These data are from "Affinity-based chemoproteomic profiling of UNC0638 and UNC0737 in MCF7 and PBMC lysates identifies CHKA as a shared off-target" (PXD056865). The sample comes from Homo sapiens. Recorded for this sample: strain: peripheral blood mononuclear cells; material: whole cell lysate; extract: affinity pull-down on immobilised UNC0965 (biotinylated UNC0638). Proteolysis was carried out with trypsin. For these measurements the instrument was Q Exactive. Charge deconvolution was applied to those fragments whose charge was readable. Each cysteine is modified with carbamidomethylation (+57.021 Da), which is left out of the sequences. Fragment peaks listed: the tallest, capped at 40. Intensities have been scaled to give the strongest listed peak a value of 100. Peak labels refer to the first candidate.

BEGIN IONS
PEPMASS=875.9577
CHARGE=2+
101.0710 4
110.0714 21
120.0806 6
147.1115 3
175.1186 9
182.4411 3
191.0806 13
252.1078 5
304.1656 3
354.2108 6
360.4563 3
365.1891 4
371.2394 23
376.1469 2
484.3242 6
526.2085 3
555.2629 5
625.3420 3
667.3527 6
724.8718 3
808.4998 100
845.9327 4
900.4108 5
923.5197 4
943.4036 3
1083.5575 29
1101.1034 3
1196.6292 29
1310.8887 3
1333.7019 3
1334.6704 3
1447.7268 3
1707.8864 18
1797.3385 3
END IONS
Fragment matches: 175.1186 = y1 +R, 371.2394 = y3 +PV, 484.3242 = y4 +I, 808.4998 = y7 +PNI, 923.5197 = y8 +D, 1083.5575 = y9 +C, 1196.6292 = y10 +L, 1333.7019 = y11 +H, 667.3527 = y11^2, 1447.7268 = y12 +N, 191.0806 = b1 +[Carbamyl]-F, 304.1656 = b2 +I, 555.2629 = b4 +NH, 943.4036 = b7 +LCD, 354.2108 = y3-17, 252.1078 = internal NH, 365.1891 = internal INH, 526.2085 = internal HLCD, 110.0714 = immonium H, 120.0806 = immonium F
Suggested sequence: [Carbamyl]-FINHLCDPNIIPVR (0.90)
Chemical formula: C78H123N23O21S
Calculated monoisotopic mass: 1749.8985 Da
Matched intensity: 82%
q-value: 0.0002
Source protein: Histone-lysine N-methyltransferase EHMT2 (EHMT2, Q96KQ7)
Position in protein: 1110-1123
Taxon: Homo sapiens
Neutral mass: 1749.901 Da
Stretches of unproven order: P8-I10, P12-V13